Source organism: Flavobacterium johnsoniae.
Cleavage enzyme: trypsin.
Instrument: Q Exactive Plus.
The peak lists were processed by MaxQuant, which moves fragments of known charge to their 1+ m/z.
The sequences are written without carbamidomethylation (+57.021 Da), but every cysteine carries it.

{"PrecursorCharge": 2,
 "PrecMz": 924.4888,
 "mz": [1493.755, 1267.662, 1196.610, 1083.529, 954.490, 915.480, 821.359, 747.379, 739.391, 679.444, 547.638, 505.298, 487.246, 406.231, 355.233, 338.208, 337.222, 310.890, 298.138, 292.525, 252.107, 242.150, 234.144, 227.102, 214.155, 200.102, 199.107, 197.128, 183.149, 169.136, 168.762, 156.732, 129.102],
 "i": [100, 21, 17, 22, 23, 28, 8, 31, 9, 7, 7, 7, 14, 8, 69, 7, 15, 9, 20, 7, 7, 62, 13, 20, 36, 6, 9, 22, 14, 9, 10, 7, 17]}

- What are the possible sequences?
  QLLPEAIESQYAVTSAK
Match probability: 99%
Alternative assignments: none

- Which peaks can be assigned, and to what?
  1493.755 = y14, 355.233 = b3, 242.150 = b2, 214.155 = a2, 747.379 = y14^2, 915.480 = p-H2O^2, 954.490 = y9, 1083.529 = y10, 1267.662 = y12, 227.102 = PE internal, 298.138 = PEA internal, 129.102 = y1-H2O, 1196.610 = y11, 337.222 = b3-H2O, 199.107 = PE-CO internal, 739.391 = y7, 406.231 = y4, 505.298 = y5, 338.208 = b3-NH3

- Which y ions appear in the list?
  y4, y5, y7, y9, y10, y11, y12 and y14.

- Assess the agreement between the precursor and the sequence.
  The calculated m/z is 924.4911, so the error is -2.5 ppm.

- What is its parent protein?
  beta-N-acetylhexosaminidase (Fjoh_2039, A5FIA4), residues 133 to 149.